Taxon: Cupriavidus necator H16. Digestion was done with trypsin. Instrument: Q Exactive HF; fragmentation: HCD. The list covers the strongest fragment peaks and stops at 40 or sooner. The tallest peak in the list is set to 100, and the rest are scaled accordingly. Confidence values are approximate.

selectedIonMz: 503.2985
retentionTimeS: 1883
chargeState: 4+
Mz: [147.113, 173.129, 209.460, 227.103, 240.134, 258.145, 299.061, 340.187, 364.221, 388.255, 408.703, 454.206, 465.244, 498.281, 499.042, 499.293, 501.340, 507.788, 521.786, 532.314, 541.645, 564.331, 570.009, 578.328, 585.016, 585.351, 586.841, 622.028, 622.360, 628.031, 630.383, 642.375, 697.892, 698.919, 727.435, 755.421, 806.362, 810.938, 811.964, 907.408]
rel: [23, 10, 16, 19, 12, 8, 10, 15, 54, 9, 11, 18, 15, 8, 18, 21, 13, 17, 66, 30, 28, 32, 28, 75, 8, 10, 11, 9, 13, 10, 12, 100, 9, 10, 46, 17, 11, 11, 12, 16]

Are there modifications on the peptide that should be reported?
Modifications to report: none.

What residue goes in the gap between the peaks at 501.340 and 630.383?
Spacing 129.043 -> glutamate (E), residue mass 129.043.

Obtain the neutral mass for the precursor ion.
That works out to 2009.165 Da: (m/z − 1.00728) × 4.

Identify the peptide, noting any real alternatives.
SGTRREELLIKPEILQK
Confidence: 99%

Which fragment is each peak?
y1 at 147.113 | y3 at 388.255 | y4 at 501.340 | y5 at 630.383 | y6 at 727.435 | y6^2+ at 364.221 | b7^2+ at 408.703 | b8^2+ at 465.244 | b9^2+ at 521.786 | b10^2+ at 578.328 | b11^2+ at 642.375 | b13^2+ at 755.421 | b14^2+ at 811.964 | b14^3+ at 541.645 | b16^3+ at 622.028 | y2-NH3 at 258.145 | parent-NH3^4+ at 499.042 | int. PE at 227.103 | int. PEI at 340.187 | parent-NH3^4+ M+1 at 499.293 | b16^3+ M+1 at 622.360

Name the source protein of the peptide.
Transcription termination factor Rho (rho, A0AAE5ZEC5), residues 363 to 379.

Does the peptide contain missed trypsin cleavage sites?
2, C-terminal to R4 and R5.

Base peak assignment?
Ion: b11^2+. m/z: 642.375. Corresponds to the first 11 residues (SGTRREELLIK), charge 2+.

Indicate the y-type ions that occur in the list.
y1, y3, y4, y5 and y6.